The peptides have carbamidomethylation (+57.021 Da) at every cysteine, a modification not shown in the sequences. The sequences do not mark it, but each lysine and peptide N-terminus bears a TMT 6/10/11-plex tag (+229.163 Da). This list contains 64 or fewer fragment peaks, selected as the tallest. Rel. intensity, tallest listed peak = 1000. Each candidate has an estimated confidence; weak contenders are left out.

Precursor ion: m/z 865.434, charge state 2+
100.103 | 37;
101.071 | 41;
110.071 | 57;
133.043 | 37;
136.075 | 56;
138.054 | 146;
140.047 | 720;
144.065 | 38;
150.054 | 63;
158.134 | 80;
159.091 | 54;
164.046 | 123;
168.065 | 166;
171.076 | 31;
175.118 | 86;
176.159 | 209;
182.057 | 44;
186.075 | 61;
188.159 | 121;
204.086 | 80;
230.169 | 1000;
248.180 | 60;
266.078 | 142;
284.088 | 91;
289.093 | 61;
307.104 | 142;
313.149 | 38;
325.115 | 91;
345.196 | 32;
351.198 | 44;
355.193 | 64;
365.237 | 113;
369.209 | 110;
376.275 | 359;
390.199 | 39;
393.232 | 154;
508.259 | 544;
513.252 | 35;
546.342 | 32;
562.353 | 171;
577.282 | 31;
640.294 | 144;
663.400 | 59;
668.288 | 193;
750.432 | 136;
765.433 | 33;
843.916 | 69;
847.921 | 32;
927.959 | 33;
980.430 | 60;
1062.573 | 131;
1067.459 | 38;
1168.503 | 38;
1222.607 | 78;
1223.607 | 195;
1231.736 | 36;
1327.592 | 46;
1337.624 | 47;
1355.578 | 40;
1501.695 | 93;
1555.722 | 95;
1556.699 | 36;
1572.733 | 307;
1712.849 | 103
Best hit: YDCPSQSTWK
Estimated probability: 0.99
Lower-ranked matches: none in contention
Chemical formula: C71[13C]8H118N16[15N]2O23S | Explained intensity: 46% | Bond coverage: 7 of 9 | From protein: Protein MON2 homolog (NEMVEDRAFT_v1g175414, A7SXQ8) | Residues: 1413-1422 | Organism: Nematostella vectensis | Measured neutral mass: 1728.853 Da
Assigned peaks:
100.103 | 37 "?";
101.071 | 41 "immonium Q";
110.071 | 57 "?";
133.043 | 37 "immonium C(cam)";
136.075 | 56 "immonium Y";
138.054 | 146 "?";
140.047 | 720 "?";
144.065 | 38 "?";
150.054 | 63 "?";
158.134 | 80 "?";
159.091 | 54 "immonium W";
164.046 | 123 "?";
168.065 | 166 "?";
171.076 | 31 "?";
175.118 | 86 "?";
176.159 | 209 "?";
182.057 | 44 "?";
186.075 | 61 "?";
188.159 | 121 "?";
204.086 | 80 "?";
230.169 | 1000 "cleaved tag";
248.180 | 60 "?";
266.078 | 142 "?";
284.088 | 91 "?";
289.093 | 61 "?";
307.104 | 142 "?";
313.149 | 38 "internal-PSQ";
325.115 | 91 "?";
345.196 | 32 "?";
351.198 | 44 "?";
355.193 | 64 "?";
365.237 | 113 "a1";
369.209 | 110 "?";
376.275 | 359 "y1";
390.199 | 39 "?";
393.232 | 154 "b1";
508.259 | 544 "b2";
513.252 | 35 "?";
546.342 | 32 "?";
562.353 | 171 "y2";
577.282 | 31 "?";
640.294 | 144 "a3";
663.400 | 59 "y3";
668.288 | 193 "b3";
750.432 | 136 "y4";
765.433 | 33 "?";
843.916 | 69 "?";
847.921 | 32 "?";
927.959 | 33 "?";
980.430 | 60 "b6";
1062.573 | 131 "y7";
1067.459 | 38 "b7";
1168.503 | 38 "b8";
1222.607 | 78 "y8";
1223.607 | 195 "?";
1231.736 | 36 "?";
1327.592 | 46 "?";
1337.624 | 47 "y9";
1355.578 | 40 "?";
1501.695 | 93 "?";
1555.722 | 95 "?";
1556.699 | 36 "?";
1572.733 | 307 "?";
1712.849 | 103 "?"

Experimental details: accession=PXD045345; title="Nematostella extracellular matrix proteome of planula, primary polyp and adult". Source organism: Nematostella vectensis. Recorded for this sample: material: decellularized mesoglea (extracellular matrix). Digested with trypsin. Tandem mass spectra were obtained on Q Exactive.